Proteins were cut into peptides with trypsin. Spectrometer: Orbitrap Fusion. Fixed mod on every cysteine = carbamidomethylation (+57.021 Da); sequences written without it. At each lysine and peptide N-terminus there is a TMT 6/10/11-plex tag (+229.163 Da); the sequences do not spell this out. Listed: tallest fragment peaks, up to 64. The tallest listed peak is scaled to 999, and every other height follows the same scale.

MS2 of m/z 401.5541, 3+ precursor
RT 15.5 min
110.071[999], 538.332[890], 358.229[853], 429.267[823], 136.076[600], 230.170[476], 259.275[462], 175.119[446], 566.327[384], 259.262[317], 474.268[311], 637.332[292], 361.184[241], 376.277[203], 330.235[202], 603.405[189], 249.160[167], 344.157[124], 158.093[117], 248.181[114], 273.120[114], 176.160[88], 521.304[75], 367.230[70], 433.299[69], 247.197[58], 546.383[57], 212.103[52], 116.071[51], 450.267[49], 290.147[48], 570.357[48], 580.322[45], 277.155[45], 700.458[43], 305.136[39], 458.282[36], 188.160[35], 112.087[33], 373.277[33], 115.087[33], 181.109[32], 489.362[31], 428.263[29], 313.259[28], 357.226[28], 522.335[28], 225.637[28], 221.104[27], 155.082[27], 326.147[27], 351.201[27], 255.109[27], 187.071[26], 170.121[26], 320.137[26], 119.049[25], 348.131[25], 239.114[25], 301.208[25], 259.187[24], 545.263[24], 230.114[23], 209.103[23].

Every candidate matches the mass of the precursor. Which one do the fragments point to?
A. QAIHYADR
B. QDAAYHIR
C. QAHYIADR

The answer is C.

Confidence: very high, 99%
Assignments: 110.07 [imm. H] | 112.09 [imm. R-NH3] | 136.08 [imm. Y] | 158.09 [y1-NH3] | 175.12 [y1] | 181.11 [internal AH-CO] | 187.07 [internal AD] | 209.10 [internal AH] | 230.17 [cleaved tag] | 249.16 [internal YI-CO] | 273.12 [y2-NH3] | 277.16 [internal YI] | 290.15 [y2] | 330.24 [a1] | 344.16 [y3-NH3] | 358.23 [b1] | 361.18 [y3] | 429.27 [b2] | 474.27 [y4] | 538.33 [a3] | 566.33 [b3] | 637.33 [y5]